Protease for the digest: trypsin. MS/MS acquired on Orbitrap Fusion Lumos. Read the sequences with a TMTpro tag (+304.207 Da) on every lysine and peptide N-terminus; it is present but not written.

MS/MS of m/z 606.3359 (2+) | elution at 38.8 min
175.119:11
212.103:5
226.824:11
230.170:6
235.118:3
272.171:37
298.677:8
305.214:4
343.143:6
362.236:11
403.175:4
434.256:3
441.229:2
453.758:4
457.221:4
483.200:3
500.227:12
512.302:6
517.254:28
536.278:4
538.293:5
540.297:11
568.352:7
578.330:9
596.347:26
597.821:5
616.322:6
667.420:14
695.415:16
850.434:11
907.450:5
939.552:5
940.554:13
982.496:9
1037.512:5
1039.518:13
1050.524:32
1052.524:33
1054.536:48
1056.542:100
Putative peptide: GPHVPNMR - 99%
Chemical formula: C46[13C]7H87N15[15N]2O13S
Monoisotopic mass: 1210.6566 Da
Matched intensity: 32%
Bond coverage: 5 of 7
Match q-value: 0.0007
Stretches of unproven order: P2-H3, P5-N6
Peak identities: 175.119 = y1, 517.254 = y4, 616.322 = y5, 850.434 = y7, 362.236 = b1, 596.347 = b3, 695.415 = b4, 453.758 = b6++, 403.175 = y3-NH3, 500.227 = y4-NH3, 578.330 = b3-H2O, 568.352 = a3, 667.420 = a4, 597.821 = precursor-NH3++, 343.143 = PNM internal, 305.214 = tag ion